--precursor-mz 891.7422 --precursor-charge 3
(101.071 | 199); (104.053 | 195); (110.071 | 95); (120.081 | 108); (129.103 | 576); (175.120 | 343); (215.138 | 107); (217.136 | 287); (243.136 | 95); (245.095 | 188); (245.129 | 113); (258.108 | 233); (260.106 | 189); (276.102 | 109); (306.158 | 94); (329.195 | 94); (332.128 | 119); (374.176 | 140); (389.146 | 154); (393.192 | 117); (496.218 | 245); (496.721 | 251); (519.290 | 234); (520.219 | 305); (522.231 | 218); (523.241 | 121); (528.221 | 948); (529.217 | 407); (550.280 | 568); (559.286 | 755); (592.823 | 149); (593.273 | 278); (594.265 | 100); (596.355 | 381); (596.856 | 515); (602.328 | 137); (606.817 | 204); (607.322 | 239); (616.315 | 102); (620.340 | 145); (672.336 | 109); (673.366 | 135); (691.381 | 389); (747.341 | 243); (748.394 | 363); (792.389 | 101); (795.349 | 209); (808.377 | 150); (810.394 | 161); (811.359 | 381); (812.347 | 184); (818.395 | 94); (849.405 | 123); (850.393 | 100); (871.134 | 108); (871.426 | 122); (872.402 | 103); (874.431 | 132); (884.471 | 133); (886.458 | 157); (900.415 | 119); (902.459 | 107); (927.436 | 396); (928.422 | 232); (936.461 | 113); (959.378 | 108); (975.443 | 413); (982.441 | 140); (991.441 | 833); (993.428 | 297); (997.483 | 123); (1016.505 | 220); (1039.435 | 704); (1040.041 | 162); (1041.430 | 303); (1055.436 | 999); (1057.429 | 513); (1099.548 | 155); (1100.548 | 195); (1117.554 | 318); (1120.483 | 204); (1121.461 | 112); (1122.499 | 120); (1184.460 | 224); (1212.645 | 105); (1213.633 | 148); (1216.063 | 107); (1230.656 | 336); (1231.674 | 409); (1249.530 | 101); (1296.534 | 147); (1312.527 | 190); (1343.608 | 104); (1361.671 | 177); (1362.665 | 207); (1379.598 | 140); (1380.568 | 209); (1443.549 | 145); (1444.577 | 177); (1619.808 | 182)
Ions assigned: 175.120: y1; 393.192: y3; 522.231: y4; 593.273: y5; 811.359: y7; 1055.436: y9; 528.221: y9^2+; 1184.460: y10; 1312.527: y11; 1443.549: y12; 519.290: b5; 620.340: b6; 691.381: b7; 748.394: b8; 902.459: b10; 1016.505: b11; 1117.554: b12; 559.286: b12^2+; 1230.656: b13; 1361.671: b14; 975.443: b19^2+; 747.341: y7-CH4SO; 496.218: y9-CH4SO^2+; 329.195: b3-H2O; 602.328: b6-H2O; 673.366: b7-H2O; 884.471: b10-H2O; 1099.548: b12-H2O; 1100.548: b12-NH3; 550.280: b12-H2O^2+; 1212.645: b13-H2O; 1213.633: b13-NH3; 606.817: b13-H2O^2+; 607.322: b13-NH3^2+; 672.336: b14-H2O^2+; 849.405: b17-H2O^2+; 215.138: int. TL; 217.136: int. LM-CO; 245.095: int. PM(+15.99); 245.129: int. LM; 258.108: int. QE; 260.106: int. MQ; 332.128: int. PM(+15.99)S; 389.146: int. MQE; 101.071: Q immonium; 104.053: M immonium; 120.081: F immonium; 496.721: y9-CH4SO^2+ M+1; 1362.665: b14 M+1
Sequence: KAFTATAGPGNTLMQEPM(+15.99)SMAEAM(+15.99)R [0.45]; KAFTATAGPGNTLMQEPMSM(+15.99)AEAM(+15.99)R [0.40]
Too few site-determining ions to place the modification firmly.
Precursor neutral mass: 2672.205 Da

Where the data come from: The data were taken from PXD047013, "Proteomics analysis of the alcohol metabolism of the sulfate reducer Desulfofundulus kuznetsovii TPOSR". Organism of origin: Desulfofundulus sp. TPOSR. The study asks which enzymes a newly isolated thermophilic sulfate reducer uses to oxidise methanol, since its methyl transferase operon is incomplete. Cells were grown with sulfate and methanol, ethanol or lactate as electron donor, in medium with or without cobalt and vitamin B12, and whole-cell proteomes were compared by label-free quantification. Experimental condition: strain: TPOSR (DSM 110707); genome: GCF_011393055.1; material: cells; treatment: lactate (20 mM) as electron donor; time: mid-exponential phase. Protease for the digest: trypsin. The instrument in this experiment was Orbitrap Exploris 480; ions were fragmented by HCD.